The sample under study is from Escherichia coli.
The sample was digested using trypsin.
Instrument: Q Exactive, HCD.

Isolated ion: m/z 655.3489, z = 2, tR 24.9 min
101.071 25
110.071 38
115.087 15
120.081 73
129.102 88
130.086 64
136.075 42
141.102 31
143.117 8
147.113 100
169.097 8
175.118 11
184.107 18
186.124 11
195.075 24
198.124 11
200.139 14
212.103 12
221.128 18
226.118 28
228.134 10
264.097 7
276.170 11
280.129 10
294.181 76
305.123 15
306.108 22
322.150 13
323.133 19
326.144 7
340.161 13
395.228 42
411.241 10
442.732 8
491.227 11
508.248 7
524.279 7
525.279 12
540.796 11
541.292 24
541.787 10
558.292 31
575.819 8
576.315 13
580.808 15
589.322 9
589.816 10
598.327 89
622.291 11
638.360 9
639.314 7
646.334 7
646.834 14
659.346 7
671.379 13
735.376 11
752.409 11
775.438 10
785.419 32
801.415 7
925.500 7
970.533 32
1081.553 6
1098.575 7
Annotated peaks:
147.113 y1
598.327 y9++
129.102 y1-H2O
294.181 y2
120.081 imm(F)
130.086 y1-NH3
136.075 imm(Y)
395.228 y3
970.533 y7
785.419 y6
558.292 y4
226.118 PQ internal
101.071 imm(Q)
195.075 b2-NH3
541.292 y8-NH3++
323.133 b3-NH3
184.107 a2
646.834 p-NH3++
200.139 NL-CO internal
322.150 b3-H2O
671.379 y5
340.161 b3
576.315 K[Carbamidomethyl]NLY internal
212.103 b2
525.279 b4
752.409 b6
540.796 y8-H2O++
276.170 y2-H2O
622.291 b5-NH3
198.124 PQ-CO internal
735.376 b6-NH3
589.816 y9-NH3++
228.134 NL internal
638.360 PQK[Carbamidomethyl]NL internal
589.322 y9-H2O++
639.314 b5
508.248 b4-NH3
Proposed sequence: NPQK[Carbamidomethyl]NLYTFK - good, 90%
Formula: C60H92N16O17 | Monoisotopic mass: 1308.6826 Da | Matched intensity: 76% | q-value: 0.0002 | From protein: Acid stress chaperone HdeB (hdeB, P0AET2) | Organism: Escherichia coli | Measured neutral mass: 1308.683 Da | Stretches of unproven order: none